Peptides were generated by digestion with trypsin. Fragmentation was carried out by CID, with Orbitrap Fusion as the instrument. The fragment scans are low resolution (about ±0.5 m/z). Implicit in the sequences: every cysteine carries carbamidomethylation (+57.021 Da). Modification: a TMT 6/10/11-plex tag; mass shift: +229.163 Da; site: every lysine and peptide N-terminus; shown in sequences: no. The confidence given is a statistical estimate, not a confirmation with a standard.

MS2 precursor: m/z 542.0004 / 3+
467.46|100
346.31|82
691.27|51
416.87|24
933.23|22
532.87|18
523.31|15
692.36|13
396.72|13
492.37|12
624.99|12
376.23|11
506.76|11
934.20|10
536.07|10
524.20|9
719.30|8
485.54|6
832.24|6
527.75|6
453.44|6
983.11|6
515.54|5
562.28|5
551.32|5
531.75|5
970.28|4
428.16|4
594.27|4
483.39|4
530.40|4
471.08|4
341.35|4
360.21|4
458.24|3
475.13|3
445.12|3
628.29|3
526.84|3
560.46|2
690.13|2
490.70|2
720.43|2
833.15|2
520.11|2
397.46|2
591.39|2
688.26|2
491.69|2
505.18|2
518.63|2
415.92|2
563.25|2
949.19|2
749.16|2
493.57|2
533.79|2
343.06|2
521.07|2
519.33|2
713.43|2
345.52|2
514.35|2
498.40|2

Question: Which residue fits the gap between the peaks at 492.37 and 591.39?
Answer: A residue mass of 99.07, that of valine (V), matches the observed gap of 99.02.

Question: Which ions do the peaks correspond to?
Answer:
ion	m/z
y4²⁺	346.31
y1	376.23
y5²⁺	396.72
b5²⁺	416.87
b6²⁺	467.46
b2	492.37
y2-H2O	505.18
b7-H2O²⁺	506.76
y2	523.31
parent-H2O³⁺	536.07
b3	591.39
y3	594.27
b9²⁺	624.99
y4	691.27
y4+i	692.36
b4	719.30
b4+i	720.43
b6	933.23
b6+i	934.20

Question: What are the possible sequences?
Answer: YVVQITPAFK - secure, 99%

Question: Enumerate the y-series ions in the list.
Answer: y1, y2, y3, y4 and y5.

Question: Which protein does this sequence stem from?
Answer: Putative nucleotidyltransferase MAB21L1 (MAB21L1, Q13394), residues 166 to 175 (shared; other genes: 1).